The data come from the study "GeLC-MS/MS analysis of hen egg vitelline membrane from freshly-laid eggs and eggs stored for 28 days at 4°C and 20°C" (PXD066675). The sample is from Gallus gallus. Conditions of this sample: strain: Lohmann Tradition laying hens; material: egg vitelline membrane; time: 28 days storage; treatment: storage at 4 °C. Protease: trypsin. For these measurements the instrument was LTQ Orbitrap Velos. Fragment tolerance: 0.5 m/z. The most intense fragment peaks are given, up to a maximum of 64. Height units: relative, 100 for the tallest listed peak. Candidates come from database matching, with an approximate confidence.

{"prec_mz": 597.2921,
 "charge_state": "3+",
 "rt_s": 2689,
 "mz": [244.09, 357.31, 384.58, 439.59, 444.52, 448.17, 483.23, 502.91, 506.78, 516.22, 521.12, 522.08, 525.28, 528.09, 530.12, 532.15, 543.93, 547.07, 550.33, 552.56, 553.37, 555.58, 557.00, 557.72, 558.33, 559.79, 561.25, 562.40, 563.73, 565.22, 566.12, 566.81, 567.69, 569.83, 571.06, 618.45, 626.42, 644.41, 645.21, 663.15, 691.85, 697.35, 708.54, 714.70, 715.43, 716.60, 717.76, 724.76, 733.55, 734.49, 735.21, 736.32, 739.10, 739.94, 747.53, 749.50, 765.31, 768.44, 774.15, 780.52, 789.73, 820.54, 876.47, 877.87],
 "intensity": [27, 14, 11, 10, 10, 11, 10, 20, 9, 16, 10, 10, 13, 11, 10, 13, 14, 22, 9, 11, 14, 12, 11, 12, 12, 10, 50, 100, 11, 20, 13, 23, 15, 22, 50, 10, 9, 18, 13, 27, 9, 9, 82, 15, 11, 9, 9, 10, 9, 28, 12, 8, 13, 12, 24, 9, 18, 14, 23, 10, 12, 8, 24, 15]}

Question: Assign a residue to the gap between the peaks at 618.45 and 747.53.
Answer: The two peaks differ by 129.08; this matches glutamate (E), residue mass 129.04.

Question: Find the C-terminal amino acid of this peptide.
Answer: Lysine (K).

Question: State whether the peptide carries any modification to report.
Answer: None.

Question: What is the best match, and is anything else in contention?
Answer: ENEKVDAQEENFLPK
Confidence in the match: confident

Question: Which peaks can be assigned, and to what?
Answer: 244.09 (b2 or y2); 357.31 (y3); 483.23 (b4-H2O); 502.91 (y8^2+); 618.45 (y5); 697.35 (b6-H2O); 708.54 (b12-H2O^2+); 715.43 (b6); 747.53 (y6); 774.15 (y13^2+ or b13^2+); 876.47 (y7)